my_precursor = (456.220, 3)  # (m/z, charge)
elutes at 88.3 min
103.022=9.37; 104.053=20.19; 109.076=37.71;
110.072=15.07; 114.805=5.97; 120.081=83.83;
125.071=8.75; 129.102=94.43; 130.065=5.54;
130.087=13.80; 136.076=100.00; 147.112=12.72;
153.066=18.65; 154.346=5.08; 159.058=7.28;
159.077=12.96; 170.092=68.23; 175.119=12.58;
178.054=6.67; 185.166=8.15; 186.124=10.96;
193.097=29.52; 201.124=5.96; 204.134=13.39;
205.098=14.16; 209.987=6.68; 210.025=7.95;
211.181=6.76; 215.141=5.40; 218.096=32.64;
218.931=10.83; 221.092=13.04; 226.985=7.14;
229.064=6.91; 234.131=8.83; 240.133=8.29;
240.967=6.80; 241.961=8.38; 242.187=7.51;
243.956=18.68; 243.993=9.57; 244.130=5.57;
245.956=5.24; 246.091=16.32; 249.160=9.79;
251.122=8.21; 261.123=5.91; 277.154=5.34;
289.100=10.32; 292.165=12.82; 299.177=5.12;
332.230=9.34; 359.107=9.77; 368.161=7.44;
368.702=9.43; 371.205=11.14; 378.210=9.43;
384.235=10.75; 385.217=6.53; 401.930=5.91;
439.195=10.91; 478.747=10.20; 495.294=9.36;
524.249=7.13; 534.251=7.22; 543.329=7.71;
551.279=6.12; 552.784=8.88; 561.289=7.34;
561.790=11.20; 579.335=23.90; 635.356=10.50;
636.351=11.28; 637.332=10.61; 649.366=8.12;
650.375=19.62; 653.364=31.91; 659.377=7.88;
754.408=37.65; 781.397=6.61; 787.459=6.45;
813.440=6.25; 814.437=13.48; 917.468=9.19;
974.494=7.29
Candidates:
1. NMFGYTGTYKGK: 0.99
Mods: none; Monoisotopic mass: 1365.6387 Da; Backbone bonds with an ion: 9 of 11; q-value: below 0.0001; Order taken from the database: N1-M2, G7-T8
Fragment assignments: 104.053 (Imm-M); 120.081 (Imm-F); 129.102 (y1-H2O); 130.087 (y1-NH3); 136.076 (Imm-Y); 147.112 (y1); 186.124 (y2-H2O); 204.134 (y2); 218.096 (a2); 229.064 (b2-NH3); 246.091 (b2); 332.230 (y3); 368.161 (int. FGY); 368.702 (y7-H2O++); 478.747 (y9-H2O++); 495.294 (y4); 561.289 (y10++); 635.356 (y6-H2O); 653.364 (y6); 754.408 (y7); 917.468 (y8); 974.494 (y9)

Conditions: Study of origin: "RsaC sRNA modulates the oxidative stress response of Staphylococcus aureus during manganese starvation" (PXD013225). The sample analysed here came from Staphylococcus aureus. Proteolysis was carried out with trypsin.